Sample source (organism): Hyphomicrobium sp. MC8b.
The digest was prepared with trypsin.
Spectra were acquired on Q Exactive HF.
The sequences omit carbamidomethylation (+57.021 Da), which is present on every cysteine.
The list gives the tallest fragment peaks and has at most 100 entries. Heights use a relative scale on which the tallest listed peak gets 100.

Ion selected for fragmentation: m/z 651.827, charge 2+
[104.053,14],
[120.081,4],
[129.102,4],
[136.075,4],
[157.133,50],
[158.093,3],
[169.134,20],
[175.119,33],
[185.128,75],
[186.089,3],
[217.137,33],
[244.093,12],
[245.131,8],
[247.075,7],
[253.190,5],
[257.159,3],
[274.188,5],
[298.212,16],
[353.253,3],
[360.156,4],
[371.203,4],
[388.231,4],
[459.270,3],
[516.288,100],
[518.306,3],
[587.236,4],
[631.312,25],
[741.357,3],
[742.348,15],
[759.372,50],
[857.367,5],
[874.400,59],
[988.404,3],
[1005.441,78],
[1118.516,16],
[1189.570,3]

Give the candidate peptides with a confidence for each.
1. LAIMDQDGANVR | 0.99

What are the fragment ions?
175.119 y1 | 274.188 y2 | 388.231 y3 | 459.270 y4 | 516.288 y5 | 631.312 y6 | 759.372 y7 | 874.400 y8 | 1005.441 y9 | 1118.516 y10 | 1189.570 y11 | 185.128 b2 | 298.212 b3 | 158.093 y1-NH3 | 257.159 y2-NH3 | 371.203 y3-NH3 | 741.357 y7-H2O | 742.348 y7-NH3 | 857.367 y8-NH3 | 988.404 y9-NH3 | 157.133 a2 | 186.089 int. AN | 217.137 int. IM-CO | 244.093 int. DQ | 245.131 int. IM | 247.075 int. MD | 360.156 int. IMD | 104.053 immonium M

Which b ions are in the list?
b2 and b3.